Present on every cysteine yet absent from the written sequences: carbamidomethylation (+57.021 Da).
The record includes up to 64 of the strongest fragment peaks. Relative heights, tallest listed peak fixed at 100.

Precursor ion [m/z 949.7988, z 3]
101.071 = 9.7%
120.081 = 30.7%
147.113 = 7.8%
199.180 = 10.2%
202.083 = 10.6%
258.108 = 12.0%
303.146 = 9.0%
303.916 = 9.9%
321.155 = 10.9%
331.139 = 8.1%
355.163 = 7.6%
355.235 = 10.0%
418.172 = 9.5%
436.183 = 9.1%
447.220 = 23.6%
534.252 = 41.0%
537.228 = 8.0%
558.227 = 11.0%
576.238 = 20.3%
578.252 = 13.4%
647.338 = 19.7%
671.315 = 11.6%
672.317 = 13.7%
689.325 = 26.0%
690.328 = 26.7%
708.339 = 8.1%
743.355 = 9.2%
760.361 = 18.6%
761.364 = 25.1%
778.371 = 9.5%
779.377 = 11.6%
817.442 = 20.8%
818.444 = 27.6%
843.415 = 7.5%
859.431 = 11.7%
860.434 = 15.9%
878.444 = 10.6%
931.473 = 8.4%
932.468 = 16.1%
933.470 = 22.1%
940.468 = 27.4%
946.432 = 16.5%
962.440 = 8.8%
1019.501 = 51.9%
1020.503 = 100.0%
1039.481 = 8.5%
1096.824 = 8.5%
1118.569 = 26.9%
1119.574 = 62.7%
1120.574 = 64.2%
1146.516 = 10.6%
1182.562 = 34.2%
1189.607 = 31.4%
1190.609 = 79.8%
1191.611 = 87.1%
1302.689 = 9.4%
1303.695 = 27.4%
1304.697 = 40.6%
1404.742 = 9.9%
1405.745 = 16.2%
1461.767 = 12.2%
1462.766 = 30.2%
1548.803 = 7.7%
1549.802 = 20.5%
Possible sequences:
1. LLQEPELELEAAVEHPSAPSEPSCSK [weak, 60%]
Observed mass: 2846.375 Da
What each peak is: 147.113 y1 | 962.440 y9 | 1146.516 y11 | 1182.562 y22(2+) | 355.235 b3 | 199.180 a2 | 101.071 imm(Q)
Probably mixed in: GGSFSGTLAVSDGLLSGNEK (2+, m/z 948.47): 202.083 b3 | 436.183 b5 | 447.220 y4 | 534.252 y5 | 647.338 y6 | 778.371 b9 | 817.442 y8 | 932.468 y9 | 1019.501 y10 | 1118.569 y11 | 1189.607 y12 | 1302.689 y13

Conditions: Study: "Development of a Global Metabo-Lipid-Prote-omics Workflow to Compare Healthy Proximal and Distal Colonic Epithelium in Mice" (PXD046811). Taxon: Mus musculus. Sample conditions: genotype: wild type; health: healthy. The enzyme used for digestion was trypsin. Data were collected with HCD fragmentation on Q Exactive HF-X.